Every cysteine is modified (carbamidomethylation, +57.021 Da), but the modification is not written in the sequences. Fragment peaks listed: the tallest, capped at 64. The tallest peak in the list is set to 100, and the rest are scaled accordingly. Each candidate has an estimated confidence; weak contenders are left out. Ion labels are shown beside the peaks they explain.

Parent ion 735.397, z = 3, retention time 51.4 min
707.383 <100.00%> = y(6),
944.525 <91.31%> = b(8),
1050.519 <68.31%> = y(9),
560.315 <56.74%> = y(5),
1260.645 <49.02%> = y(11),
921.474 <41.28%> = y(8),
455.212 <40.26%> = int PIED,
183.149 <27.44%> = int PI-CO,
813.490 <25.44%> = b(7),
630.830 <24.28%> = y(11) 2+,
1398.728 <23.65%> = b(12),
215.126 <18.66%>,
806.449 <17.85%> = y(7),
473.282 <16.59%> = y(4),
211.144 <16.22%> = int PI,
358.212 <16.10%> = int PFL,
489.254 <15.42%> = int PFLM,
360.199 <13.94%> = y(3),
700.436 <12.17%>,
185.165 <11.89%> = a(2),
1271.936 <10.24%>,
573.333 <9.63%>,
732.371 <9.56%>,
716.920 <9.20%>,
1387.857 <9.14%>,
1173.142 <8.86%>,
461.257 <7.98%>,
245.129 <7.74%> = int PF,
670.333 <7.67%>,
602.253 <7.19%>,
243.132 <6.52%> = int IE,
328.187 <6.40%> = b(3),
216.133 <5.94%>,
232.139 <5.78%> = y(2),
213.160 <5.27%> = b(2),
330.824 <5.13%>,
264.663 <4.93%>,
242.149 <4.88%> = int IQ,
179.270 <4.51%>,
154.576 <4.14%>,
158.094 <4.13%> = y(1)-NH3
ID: VLDKPFLMPIEDVFSIQGR
ID confidence: 99%
Mods: none
Formula: C102H162N24O28S
Matched intensity: 84%
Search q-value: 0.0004
Order taken from the database: V1-L2, K4-L7, P9-I10, G18-R19

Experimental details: The sample under study is from Arabidopsis thaliana. Protein cleavage by trypsin.